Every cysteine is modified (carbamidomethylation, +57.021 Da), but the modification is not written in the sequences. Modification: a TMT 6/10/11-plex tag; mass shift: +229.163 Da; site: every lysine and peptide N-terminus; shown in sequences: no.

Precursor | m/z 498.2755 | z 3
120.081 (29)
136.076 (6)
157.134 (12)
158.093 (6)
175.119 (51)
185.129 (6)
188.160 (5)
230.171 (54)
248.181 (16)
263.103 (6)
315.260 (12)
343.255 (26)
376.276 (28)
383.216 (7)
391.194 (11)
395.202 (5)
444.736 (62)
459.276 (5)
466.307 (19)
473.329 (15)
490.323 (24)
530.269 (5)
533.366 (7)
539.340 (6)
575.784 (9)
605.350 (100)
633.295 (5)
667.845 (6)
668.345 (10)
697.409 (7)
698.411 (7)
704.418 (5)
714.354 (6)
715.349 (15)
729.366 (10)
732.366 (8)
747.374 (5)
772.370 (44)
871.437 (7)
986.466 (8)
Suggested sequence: LFDVGGQRSER, 99%
Formula: C61[13C]4H106N19[15N]O20
Calculated monoisotopic mass: 1491.7997 Da
Precursor mass error: +3.3 ppm
Intensity explained: 71%
Bonds covered: 6 of 10
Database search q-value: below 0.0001
Protein match: Guanine nucleotide-binding protein G(o) subunit alpha (Gnao1, P18872)
Residues: 199-209
Organism: Mus musculus
Residues the ladder does not order: G5-R8, S9-E10
Identified fragments: 605.350 b3; 444.736 y8²⁺; 230.171 whole tag; 175.119 y1; 772.370 y7-NH3; 120.081 imm F; 343.255 b1; 490.323 b2; 715.349 y6-NH3; 315.260 a1; 391.194 y3; 575.784 y10²⁺; 986.466 y9-NH3; 871.437 y8-NH3; 158.093 y1-NH3; 263.103 int(FD); 704.418 b4; 530.269 y4-NH3; 395.202 y7²⁺

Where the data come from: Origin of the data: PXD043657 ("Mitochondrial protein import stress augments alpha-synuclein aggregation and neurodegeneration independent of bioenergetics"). Sample source (organism): Mus musculus. Recorded for this sample: material: spinal cord, Triton X-100 insoluble fraction; extract: 0.5% Triton X-100 insoluble fraction. Proteins were subjected to digestion with trypsin. Measurements were performed with Orbitrap Fusion Lumos as the instrument.